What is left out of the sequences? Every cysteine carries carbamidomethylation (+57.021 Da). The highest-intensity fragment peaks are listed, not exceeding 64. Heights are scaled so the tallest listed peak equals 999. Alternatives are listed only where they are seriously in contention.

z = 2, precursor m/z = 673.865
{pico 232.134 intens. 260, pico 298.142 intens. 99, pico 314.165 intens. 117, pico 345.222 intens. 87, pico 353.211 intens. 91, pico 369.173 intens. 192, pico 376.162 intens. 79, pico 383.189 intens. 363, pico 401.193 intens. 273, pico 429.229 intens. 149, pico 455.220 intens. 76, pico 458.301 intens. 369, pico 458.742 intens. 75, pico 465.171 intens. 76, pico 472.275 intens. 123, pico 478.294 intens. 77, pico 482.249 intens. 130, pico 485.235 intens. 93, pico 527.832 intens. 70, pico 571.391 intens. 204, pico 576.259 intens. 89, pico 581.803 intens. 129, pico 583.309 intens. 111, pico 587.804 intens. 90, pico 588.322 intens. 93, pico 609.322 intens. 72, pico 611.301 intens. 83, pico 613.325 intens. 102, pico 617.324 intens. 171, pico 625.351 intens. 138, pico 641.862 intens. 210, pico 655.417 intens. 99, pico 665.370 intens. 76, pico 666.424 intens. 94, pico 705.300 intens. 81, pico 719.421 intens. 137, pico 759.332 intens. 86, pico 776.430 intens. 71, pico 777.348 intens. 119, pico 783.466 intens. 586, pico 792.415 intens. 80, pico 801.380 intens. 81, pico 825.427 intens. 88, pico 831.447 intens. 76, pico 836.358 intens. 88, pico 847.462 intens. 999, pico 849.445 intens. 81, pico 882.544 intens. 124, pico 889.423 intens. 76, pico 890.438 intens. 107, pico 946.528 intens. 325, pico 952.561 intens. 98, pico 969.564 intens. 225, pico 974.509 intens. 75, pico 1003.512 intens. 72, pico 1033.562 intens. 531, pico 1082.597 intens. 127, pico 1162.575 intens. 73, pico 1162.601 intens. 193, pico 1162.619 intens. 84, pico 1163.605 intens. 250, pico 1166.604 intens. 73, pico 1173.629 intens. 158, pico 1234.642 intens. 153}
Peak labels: {"232.134": "y2 +GR", "345.222": "y3 +L", "458.301": "y4 +I", "571.391": "y5 +L", "847.462": "y7 +EM(+15.99)", "946.528": "y8 +V", "1033.562": "y9 +S", "1162.619": "y10 +E", "581.803": "y10^2+", "617.324": "y11^2+ +A", "314.165": "b3 +IAE", "401.193": "b4 +S", "889.423": "b8", "783.466": "y7-64", "969.564": "y9-64", "383.189": "b4-18", "482.249": "b5-18", "611.301": "b6-18", "825.427": "b8-64", "641.862": "precursor-64^2+"}
ID: IAESVEM(+15.99)LILGR 99%
Mods: oxidation on M7 | Calculated monoisotopic mass: 1345.7275 Da | Bonds covered: 9 of 11 | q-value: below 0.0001 | Precursor neutral mass: 1345.715 Da

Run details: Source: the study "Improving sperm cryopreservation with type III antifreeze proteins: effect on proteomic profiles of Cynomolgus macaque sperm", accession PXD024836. The sample: organism: Macaca fascicularis; material: sperm. Digestion was done with trypsin. The experiment used timsTOF Pro as its mass spectrometer.